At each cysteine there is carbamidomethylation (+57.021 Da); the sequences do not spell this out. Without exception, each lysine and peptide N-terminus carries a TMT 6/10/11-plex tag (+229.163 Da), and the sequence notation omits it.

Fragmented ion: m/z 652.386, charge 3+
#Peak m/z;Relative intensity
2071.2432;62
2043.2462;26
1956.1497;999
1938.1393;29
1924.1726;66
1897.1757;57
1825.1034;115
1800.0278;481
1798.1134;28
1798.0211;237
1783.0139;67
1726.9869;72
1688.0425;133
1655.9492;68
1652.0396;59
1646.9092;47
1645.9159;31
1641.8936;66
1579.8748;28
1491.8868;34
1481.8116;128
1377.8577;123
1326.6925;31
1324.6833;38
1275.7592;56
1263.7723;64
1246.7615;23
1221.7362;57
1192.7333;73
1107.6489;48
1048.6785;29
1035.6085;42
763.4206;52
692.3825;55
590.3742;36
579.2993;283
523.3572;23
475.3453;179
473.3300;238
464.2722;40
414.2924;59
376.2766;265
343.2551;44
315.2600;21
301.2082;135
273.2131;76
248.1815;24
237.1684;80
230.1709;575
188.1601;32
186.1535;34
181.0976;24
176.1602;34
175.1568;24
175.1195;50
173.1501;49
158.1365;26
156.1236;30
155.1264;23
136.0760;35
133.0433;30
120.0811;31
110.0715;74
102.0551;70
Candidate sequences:
1. AYDIAGSTKDVK: confident
Formula: C79[13C]12H150N17[15N]3O26
Monoisotopic mass: 1954.1344 Da
Intensity explained: 32%
Cleavages seen: 9 of 11
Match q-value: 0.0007
Protein match: DNA topoisomerase 2-alpha (TOP2A, P11388)
Location: 243-254
Protein's organism: Homo sapiens
Observed mass: 1954.136 Da
Peak annotations:
Y immonium: 136.0760
whole tag: 230.1709
a1: 273.2131
b1: 301.2082
y1: 376.2766
b2: 464.2722
y2: 475.3453
b3: 579.2993
y3: 590.3742
b4: 692.3825
b5: 763.4206
y5: 1048.6785
y7: 1192.7333
y8: 1263.7723
y10: 1491.8868
b11: 1579.8748

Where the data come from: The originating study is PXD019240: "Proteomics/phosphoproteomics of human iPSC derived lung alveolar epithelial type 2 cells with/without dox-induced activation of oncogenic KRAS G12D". Organism of origin: Homo sapiens. The sample: strain: iPSC line with NKX2-1 GFP and SFTPC tdTomato reporters; material: iPSC-derived alveolar epithelial type 2 cells; genotype: doxycycline-inducible KRAS G12D in AAVS1; extract: whole proteome; tmt mix: doxycycline vs vehicle. The proteins were cleaved with trypsin. The mass spectrometer was Q Exactive HF-X. Fragment m/z values are singly charged equivalents where a charge could be assigned, and as recorded otherwise.